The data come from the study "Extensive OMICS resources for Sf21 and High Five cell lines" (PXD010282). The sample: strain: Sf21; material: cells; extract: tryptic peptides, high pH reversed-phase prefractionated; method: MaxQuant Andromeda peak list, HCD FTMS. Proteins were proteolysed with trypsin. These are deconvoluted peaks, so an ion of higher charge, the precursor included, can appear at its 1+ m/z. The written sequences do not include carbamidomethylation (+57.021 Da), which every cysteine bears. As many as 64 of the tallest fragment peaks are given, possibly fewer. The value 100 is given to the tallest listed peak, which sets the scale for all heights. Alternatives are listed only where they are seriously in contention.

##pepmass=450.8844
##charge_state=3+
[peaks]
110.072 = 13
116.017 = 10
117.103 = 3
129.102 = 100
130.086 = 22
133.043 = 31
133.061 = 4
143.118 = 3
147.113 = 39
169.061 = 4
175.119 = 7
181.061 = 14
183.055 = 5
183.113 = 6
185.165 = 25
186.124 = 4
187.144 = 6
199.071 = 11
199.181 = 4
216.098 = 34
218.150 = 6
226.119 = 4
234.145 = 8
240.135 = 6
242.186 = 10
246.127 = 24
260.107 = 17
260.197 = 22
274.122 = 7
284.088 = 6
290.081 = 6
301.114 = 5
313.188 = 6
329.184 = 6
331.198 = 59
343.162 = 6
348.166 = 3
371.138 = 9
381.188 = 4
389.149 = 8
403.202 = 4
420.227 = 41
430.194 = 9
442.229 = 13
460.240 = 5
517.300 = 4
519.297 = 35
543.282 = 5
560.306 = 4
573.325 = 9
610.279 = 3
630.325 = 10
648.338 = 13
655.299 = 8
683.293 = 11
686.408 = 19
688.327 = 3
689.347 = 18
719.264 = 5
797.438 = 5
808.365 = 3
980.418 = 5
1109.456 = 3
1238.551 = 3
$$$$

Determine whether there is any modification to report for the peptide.
Modifications to report: none.

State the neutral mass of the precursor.
The value is 1349.631 Da, the product of (m/z − 1.00728) and 3.

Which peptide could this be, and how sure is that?
LKEGDCEVCIK
How sure: confident

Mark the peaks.
147.113 y1 | 260.197 y2 | 420.227 y3 | 519.297 y4 | 648.338 y5 | 808.365 y6 | 980.418 y8 | 1109.456 y9 | 242.186 b2 | 543.282 b5 | 129.102 y1-H2O | 130.086 y1-NH3 | 403.202 y3-NH3 | 630.325 y5-H2O | 610.279 y10-H2O++ | 371.138 internal CEV-H2O | 389.149 internal CEV | 430.194 internal KEGD | 133.043 imm(C(cam))

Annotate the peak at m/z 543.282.
Peak at m/z 543.282, assigned b5: the first 5 residues (LKEGD), charge 1+.

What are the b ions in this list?
b2 and b5.